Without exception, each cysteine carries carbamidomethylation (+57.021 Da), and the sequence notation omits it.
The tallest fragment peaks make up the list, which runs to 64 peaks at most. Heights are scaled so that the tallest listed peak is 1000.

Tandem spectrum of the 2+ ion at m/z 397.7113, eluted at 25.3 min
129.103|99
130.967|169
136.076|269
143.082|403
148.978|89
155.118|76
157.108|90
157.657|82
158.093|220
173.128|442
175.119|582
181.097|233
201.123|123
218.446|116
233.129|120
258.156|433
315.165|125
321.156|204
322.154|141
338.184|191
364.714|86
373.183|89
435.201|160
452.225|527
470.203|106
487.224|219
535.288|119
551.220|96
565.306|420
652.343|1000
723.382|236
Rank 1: AASLNYR - near certain, 99%
Elemental formula: C34H55N11O11
Monoisotopic mass: 793.4083 Da
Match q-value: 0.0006
Source protein: Enoyl reductase (ER) domain-containing protein (KXV57_001610, A0A8H4I5F2)
Residues: 37-43
Species: Aspergillus fumigatus
Assignments: 136.076 imm(Y), 143.082 b(2), 157.108 y(1)-H2O, 158.093 y(1)-NH3, 173.128 int. SL-CO, 175.119 y(1), 201.123 int. SL, 315.165 int. SLN, 321.156 y(2)-NH3, 338.184 y(2), 435.201 y(3)-NH3, 452.225 y(3), 565.306 y(4), 652.343 y(5), 723.382 y(6)

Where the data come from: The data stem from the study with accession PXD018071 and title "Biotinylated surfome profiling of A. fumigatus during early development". The sample originates from Aspergillus fumigatus CEA10. Digested with trypsin. The instrument in this experiment was Q Exactive HF.